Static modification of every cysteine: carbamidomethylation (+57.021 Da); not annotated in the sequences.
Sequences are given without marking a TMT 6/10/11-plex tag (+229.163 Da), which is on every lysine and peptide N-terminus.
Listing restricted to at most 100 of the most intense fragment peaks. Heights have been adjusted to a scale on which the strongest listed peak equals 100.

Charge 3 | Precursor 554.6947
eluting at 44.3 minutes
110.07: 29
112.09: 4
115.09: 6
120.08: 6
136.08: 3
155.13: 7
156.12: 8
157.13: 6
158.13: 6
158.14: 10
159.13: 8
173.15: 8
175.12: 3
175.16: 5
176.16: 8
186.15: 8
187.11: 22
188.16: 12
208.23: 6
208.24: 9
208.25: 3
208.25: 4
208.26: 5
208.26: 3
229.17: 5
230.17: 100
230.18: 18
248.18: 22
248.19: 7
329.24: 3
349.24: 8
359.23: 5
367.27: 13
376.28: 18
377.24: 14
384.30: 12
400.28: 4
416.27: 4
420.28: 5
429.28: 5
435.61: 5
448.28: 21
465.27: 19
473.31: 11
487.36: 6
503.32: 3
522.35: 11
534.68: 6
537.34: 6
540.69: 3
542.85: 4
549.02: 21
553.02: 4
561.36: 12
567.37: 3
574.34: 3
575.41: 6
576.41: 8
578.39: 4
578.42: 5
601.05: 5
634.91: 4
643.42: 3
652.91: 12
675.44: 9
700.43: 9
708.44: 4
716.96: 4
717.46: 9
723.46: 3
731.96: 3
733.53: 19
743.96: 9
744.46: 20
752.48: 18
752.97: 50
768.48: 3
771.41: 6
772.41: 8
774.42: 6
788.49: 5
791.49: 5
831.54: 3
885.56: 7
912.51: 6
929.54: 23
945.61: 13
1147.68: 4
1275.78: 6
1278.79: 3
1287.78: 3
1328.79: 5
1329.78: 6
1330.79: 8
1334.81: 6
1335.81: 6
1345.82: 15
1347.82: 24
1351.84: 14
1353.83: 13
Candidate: FAIRPDKK (firm)
Modified residues: only the fixed ones; Molecular formula: C69[13C]12H135N16[15N]3O17; Calculated mass: 1661.0597 Da; Mass error: +1.5 ppm; Matched intensity: 37%; Bond coverage: 6 of 7; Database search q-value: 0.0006; Precursor neutral mass: 1661.062 Da; Order not shown by the fragments: P5-D6
Matched peaks: 112.09 (Imm-R-NH3); 120.08 (Imm-F); 230.17 (cleaved tag); 349.24 (a1); 359.23 (b4++); 367.27 (y2++); 376.28 (y1); 377.24 (b1); 416.27 (y3-NH3++); 420.28 (a2); 429.28 (y7+++); 448.28 (b2); 465.27 (b6++); 473.31 (y4++); 542.85 (y5-NH3++); 549.02 (prec-NH3+++); 561.36 (b3); 643.42 (y7++); 700.43 (b4-NH3); 717.46 (b4); 733.53 (y2); 831.54 (y3-NH3); 912.51 (b6-NH3); 929.54 (b6); 945.61 (y4)

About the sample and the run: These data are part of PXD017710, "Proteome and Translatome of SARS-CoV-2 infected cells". The sample originates from Homo sapiens. Experimental condition: run type: fraction series; material: cells; fraction: 8. Digest: trypsin. The measurements used Q Exactive HF as the mass spectrometer and HCD for fragmentation.